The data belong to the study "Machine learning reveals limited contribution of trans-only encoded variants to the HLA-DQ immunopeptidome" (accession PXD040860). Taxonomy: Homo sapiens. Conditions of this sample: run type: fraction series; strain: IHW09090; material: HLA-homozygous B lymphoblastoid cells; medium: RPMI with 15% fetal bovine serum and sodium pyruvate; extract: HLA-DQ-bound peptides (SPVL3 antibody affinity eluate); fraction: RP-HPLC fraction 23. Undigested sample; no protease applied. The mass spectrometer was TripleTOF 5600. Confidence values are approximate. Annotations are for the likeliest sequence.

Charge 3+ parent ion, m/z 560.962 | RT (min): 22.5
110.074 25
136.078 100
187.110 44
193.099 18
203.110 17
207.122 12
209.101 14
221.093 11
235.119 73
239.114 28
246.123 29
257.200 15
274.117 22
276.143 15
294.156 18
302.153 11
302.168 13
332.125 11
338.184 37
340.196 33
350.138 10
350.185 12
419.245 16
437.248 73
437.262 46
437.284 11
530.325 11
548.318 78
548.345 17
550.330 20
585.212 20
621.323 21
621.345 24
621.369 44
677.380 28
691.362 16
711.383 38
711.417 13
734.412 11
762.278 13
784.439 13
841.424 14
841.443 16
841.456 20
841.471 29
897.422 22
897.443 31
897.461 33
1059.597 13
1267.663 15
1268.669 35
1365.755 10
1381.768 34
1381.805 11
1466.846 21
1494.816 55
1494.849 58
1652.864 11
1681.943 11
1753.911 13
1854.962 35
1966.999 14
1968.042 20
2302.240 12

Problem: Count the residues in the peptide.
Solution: 15 residues in total.

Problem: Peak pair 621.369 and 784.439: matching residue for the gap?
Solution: A gap of 163.070 fits tyrosine (Y), residue mass 163.063.

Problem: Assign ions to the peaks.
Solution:
m/z 110.074: immonium H
m/z 136.078: immonium Y
m/z 239.114: b2
m/z 338.184: b3
m/z 340.196: y3
m/z 437.248: y4
m/z 548.318: b5
m/z 550.330: y5
m/z 621.369: y6
m/z 711.383: b6
m/z 784.439: y7
m/z 841.456: y8
m/z 897.443: b8

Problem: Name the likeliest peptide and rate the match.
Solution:
  HTVPIYEGYALPHAI	99%